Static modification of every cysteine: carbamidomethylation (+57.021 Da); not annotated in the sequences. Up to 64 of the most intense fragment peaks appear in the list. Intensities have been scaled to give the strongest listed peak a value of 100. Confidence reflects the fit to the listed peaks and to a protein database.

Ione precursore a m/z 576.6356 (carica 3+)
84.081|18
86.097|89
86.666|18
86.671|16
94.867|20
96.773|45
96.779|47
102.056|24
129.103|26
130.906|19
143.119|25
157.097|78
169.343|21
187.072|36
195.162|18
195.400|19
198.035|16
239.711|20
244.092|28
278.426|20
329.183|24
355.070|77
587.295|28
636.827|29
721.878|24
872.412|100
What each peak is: 84.081: immonium K-NH3; 86.097: immonium L/I; 102.056: immonium E; 129.103: a2; 157.097: b2; 187.072: int(GE); 244.092: int(GEG); 587.295: y11²⁺; 636.827: y12²⁺; 721.878: y14²⁺; 872.412: y8
Candidate peptides:
1) VGEGIVSTIGSSDNHKK - fairly high, 90%
Mods: none
Formula: C72H122N22O27
Precursor error: -0.0 ppm
Matched intensity: 54%
Precursor neutral mass: 1726.885 Da
Stretches of unproven order: V1-G2, G4-I5, S7-I9, G10-K17

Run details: Species in the dataset: Escherichia coli and Bacillus subtilis subsp. subtilis 6051-HGW. Recorded for this sample: strain: ATCC 6051; material: cells; medium: Bacillus minimal medium with glucose; treatment: glucose-2-13C labeling; dose: 0% 13C2 glucose (natural abundance). Proteolytic enzyme: trypsin. The instrument in this experiment was Q Exactive Plus; ions were fragmented by HCD.